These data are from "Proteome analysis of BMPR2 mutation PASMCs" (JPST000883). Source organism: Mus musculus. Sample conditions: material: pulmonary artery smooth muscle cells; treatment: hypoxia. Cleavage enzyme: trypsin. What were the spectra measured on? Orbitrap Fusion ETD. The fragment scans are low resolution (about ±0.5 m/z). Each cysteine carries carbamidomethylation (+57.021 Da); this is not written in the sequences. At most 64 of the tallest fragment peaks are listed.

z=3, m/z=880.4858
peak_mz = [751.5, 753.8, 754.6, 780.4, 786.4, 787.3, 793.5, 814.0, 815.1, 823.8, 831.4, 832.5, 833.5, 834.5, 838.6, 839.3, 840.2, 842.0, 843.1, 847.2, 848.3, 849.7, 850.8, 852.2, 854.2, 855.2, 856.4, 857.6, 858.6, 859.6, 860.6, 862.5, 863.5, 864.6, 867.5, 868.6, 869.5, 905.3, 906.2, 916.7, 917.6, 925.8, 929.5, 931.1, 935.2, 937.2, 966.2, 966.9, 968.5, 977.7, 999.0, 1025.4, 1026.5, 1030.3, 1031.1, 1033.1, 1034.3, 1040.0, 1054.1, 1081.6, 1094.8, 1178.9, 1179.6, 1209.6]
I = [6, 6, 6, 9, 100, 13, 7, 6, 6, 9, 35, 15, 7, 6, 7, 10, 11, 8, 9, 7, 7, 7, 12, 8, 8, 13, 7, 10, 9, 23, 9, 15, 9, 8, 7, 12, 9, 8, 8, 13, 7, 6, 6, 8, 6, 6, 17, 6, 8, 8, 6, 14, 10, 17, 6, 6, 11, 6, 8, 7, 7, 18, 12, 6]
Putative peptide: LGIPAEKVNPLGGAIALGHPLGCTGAR
ID confidence: probable
Chemical formula: C116H195N35O33S | Mass error: -0.8 ppm | Intensity explained: 38%
Peak annotations: y16²⁺ (754.6); y24³⁺ (786.4); y8 (831.4); y8 iso1 (832.5); y18²⁺ (859.6); y19²⁺ (916.7); y20²⁺ (966.2); y9 (968.5); y10 (1025.4); y10 iso1 (1026.5); y24²⁺ (1178.9); y12 (1209.6)